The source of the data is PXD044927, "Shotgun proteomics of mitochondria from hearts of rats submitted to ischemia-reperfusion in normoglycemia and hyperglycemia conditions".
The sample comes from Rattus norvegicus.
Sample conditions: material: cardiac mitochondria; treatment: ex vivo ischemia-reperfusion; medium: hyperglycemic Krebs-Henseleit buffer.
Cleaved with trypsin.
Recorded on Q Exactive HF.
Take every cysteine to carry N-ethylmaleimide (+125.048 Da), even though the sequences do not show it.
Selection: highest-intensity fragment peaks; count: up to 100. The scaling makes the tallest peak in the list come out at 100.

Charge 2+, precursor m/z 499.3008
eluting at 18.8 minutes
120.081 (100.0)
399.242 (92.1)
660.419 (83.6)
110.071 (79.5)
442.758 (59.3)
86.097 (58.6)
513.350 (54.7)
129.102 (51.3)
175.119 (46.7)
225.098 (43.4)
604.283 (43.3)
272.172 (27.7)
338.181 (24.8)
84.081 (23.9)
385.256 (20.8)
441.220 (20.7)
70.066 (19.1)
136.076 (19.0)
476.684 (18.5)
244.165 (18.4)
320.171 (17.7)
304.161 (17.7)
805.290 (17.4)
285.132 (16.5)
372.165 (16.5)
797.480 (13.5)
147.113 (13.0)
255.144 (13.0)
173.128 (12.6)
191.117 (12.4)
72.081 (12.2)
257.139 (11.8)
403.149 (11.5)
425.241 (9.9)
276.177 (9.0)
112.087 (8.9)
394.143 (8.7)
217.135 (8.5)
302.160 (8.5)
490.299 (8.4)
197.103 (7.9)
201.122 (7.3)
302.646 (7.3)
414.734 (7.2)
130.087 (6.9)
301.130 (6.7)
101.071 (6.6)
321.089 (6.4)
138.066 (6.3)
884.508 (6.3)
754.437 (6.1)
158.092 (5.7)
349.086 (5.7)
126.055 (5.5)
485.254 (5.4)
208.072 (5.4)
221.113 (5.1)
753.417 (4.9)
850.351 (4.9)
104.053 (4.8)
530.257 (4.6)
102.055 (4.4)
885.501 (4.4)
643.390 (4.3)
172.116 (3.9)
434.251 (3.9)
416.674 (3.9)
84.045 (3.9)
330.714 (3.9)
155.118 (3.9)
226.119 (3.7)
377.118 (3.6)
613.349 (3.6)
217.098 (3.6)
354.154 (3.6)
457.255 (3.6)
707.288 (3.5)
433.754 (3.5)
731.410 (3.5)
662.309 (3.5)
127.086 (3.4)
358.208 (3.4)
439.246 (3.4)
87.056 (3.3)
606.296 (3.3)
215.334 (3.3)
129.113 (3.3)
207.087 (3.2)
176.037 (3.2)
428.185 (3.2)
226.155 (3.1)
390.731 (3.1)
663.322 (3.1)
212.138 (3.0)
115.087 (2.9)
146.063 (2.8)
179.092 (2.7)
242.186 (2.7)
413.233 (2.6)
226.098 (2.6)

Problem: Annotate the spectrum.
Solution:
  175.12 y1 +R
  272.17 y2 +P
  385.26 y3 +I
  513.35 y4 +K
  660.42 y5 +F
  330.71 y5 2+
  797.48 y6 +H
  399.24 y6 2+
  884.51 y7 +S
  442.76 y7 2+
  201.12 b2 +IS
  338.18 b3 +H
  485.25 b4 +F
  613.35 b5 +K
  158.09 y1-NH3
  255.14 y2-NH3
  643.39 y5-NH3
  390.73 y6-NH3 2+
  433.75 y7-H2O 2+
  320.17 b3-H2O
  173.13 a2
  457.26 a4
  490.30 p-H2O 2+
  197.10 internal SH-CO
  207.09 internal SH-H2O
  225.10 internal SH
  242.19 internal KI
  257.14 internal HF-CO
  285.13 internal HF
  354.15 internal SHF-H2O
  372.17 internal SHF
  413.23 internal HFK
  70.07 imm. P
  84.08 imm. K-NH3
  86.10 imm. L/I
  110.07 imm. H
  112.09 imm. R-NH3
  120.08 imm. F
  129.11 imm. R

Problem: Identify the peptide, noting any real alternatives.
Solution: ISHFKIPR
Match probability: 99%

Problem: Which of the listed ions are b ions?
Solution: b2, b3, b4 and b5.